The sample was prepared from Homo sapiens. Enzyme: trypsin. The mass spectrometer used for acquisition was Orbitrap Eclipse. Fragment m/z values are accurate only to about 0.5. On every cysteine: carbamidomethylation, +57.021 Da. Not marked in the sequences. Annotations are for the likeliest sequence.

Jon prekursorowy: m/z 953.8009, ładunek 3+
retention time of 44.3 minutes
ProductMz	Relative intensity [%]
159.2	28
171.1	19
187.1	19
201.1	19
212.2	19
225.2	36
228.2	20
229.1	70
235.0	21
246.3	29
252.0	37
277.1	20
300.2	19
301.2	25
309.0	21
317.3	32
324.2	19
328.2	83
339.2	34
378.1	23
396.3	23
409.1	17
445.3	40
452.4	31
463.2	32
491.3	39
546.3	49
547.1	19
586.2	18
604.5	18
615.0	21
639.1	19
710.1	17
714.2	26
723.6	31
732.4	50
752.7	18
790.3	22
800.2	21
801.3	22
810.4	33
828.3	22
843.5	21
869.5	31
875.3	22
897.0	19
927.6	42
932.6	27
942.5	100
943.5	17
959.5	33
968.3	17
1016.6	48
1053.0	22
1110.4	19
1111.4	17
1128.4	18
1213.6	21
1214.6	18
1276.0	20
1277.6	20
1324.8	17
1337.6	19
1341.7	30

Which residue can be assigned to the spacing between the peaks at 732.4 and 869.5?
gap=137.1; residue=histidine (H); residue mass=137.1

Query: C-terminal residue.
K, that is, lysine.

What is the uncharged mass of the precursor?
With 1.00728 as the proton mass, (m/z − 1.00728) × 3 = 2858.381 Da.

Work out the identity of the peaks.
246.3 is y2 +VK, 317.3 is y3 +A, 445.3 is y4 +Q, 546.3 is y5 +T, 732.4 is y6 +W, 869.5 is y7 +H, 1016.6 is y8 +F, 1277.6 is y10 +NM[+15.9949], 875.3 is y15^2, 959.5 is y17^2 +PA, 1128.4 is y20^2 +SHN, 229.1 is b2 +LD, 328.2 is b3 +V, 491.3 is b4 +Y, 604.5 is b5 +L, 828.3 is b7 +SH, 942.5 is b8 +N, 710.1 is b19^3, 228.2 is y2-H2O, 201.1 is a2, 300.2 is a3 or y3-NH3, 752.7 is y12^2 or y20^3, 943.5 is b8 13C

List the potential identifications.
1) LDVYLSHNPAGTSVQNM[+15.9949]FHWTQAVK, high